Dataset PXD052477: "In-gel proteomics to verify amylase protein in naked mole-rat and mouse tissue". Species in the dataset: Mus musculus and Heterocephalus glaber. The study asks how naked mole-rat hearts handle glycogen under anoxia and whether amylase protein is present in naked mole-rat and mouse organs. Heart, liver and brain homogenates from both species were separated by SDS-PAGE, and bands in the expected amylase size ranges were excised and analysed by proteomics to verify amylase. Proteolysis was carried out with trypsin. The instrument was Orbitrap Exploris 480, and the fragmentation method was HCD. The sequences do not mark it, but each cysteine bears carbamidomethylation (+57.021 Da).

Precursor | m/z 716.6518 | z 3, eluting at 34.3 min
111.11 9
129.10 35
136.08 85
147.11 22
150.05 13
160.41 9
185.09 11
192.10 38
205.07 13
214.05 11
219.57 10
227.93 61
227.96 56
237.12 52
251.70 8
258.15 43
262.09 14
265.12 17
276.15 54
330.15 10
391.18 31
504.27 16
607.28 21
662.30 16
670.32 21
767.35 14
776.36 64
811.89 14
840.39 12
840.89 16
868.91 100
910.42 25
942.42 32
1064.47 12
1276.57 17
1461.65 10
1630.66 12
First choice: YTM[Oxidation]GGAPDYDRSQWLN[Deamidated]EK - 99%
Formula: C93H134N24O33S
Explained intensity: 68%
Species: Heterocephalus glaber
Neutral mass: 2146.934 Da
Residues the ladder does not order: Y1-T2, P7-D8, Y9-W14
Ion assignments:
  129.10 y_1-18
  136.08 imm(Y)
  147.11 y_1
  205.07 internal M[Oxidation]G
  237.12 a_2
  258.15 y_2-18
  262.09 internal M[Oxidation]GG
  265.12 b_2
  276.15 y_2
  391.18 y_3
  504.27 y_4
  670.32 y_10^2+
  767.35 y_12-18^2+
  776.36 y_12^2+
  811.89 y_13^2+
  840.39 y_14^2+
  840.89 y_14^2+ iso1
  868.91 y_15^2+
  910.42 y_16-64^2+
  942.42 y_16^2+